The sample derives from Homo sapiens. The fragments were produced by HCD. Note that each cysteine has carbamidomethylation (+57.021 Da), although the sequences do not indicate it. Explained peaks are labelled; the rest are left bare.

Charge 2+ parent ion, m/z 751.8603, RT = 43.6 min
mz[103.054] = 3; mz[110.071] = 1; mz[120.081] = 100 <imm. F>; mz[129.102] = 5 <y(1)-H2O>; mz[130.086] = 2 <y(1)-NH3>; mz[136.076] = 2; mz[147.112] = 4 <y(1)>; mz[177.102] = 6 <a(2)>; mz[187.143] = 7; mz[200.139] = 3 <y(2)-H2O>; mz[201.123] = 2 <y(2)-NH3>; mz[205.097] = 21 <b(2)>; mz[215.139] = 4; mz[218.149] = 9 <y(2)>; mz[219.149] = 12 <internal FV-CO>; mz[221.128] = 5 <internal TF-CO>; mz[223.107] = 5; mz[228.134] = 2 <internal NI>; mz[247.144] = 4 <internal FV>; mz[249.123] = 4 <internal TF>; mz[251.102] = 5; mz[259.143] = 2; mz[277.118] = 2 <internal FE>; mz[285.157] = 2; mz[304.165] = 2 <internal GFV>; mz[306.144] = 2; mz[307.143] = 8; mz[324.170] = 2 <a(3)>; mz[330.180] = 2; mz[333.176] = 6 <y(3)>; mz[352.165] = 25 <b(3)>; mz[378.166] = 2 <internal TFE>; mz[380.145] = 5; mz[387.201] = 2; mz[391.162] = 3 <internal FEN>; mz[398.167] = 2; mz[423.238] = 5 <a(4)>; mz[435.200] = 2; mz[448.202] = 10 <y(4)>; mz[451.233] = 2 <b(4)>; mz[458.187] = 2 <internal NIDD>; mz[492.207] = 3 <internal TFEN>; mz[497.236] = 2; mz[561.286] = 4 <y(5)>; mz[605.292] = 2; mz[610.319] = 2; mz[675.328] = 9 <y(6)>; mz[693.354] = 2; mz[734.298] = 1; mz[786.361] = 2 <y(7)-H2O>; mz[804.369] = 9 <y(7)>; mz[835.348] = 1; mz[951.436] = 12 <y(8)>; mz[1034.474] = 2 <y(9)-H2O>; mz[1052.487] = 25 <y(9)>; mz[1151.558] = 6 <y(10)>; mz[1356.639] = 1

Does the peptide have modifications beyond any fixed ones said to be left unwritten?
No, there is none to report.

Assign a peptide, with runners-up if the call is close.
1. FGFVTFENIDDAK (0.99)